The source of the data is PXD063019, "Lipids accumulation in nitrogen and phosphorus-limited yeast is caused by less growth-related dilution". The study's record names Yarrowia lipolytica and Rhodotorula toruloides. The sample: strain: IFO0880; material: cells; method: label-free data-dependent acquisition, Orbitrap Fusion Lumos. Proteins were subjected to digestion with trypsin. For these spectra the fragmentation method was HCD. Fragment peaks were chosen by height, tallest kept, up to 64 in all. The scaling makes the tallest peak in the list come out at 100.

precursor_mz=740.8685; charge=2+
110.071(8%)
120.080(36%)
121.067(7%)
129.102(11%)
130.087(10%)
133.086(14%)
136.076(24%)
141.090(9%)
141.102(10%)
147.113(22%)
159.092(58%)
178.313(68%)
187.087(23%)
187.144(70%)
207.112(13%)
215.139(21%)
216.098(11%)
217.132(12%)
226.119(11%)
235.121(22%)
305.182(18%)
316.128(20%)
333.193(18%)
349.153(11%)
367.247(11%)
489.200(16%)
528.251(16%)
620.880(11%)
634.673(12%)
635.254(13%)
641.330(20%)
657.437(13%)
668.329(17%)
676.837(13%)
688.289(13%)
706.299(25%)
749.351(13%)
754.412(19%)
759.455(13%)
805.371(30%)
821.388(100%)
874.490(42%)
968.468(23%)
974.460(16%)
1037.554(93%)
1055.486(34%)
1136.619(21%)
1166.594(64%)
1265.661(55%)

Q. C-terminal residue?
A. Lysine, K.

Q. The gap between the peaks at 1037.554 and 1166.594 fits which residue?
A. The step is 129.040; glutamate (E) has residue mass 129.043 and matches it.

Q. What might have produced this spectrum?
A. GAWEYDLDLIASK
How sure: 99%

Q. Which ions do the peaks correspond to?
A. y1-18 = 129.102, y1-17 = 130.087, immonium Y = 136.076, y1 = 147.113, immonium W = 159.092, y3 = 305.182, y11-17(2+) = 668.329, y11(2+) = 676.837, y7 = 759.455, y8 = 874.490, y9 = 1037.554, y10 = 1166.594

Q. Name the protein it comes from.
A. histidine kinase (FGENESH: predicted gene_7.419, A0A0K3CGS6, Rhodotorula toruloides), residues 887 to 899.

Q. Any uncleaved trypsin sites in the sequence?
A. No missed sites.

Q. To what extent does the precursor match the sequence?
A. The expected m/z is 740.8696, making the error -1.4 ppm.

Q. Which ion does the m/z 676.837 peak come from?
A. mz=676.837; ion=y11(2+); description=the last 11 residues (WEYDLDLIASK), charge 2+